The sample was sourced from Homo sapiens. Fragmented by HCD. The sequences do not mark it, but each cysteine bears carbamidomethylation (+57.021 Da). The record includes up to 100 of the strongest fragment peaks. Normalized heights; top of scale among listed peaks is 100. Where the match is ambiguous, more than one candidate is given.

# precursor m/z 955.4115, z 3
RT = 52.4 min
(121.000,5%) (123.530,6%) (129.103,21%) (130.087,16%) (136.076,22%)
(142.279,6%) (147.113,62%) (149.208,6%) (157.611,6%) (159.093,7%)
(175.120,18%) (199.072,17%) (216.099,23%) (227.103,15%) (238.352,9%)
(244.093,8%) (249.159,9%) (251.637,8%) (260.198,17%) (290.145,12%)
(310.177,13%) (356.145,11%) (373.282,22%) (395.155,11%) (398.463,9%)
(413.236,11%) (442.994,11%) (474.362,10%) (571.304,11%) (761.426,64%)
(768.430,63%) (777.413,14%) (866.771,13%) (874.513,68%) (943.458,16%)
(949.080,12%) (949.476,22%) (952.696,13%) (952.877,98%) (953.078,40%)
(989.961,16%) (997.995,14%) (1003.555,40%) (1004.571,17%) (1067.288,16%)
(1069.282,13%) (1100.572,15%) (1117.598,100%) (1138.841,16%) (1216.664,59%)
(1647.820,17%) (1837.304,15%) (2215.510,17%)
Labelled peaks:
* 129.103 = y1-H2O
* 130.087 = y1-NH3
* 136.076 = imm Y
* 147.113 = y1
* 216.099 = int SQ
* 244.093 = int NE
* 260.198 = y2
* 373.282 = y3
* 761.426 = y6
* 874.513 = y7
* 1003.555 = y8
* 1100.572 = y9-NH3
* 1117.598 = y9
* 1216.664 = y10
* 1647.820 = y14
Peptide call: GCECEM[+15.9949]GTYLSESQVNEIEMQLLK
Estimated confidence: 0.90
Formula: C117H190N30O45S4
Monoisotopic mass: 2863.2384 Da
Precursor error: -9.0 ppm
Backbone bonds with an ion: 9 of 23
Source protein: Uncharacterized protein CXorf38 (CXorf38, Q8TB03)
Measured neutral mass: 2863.213 Da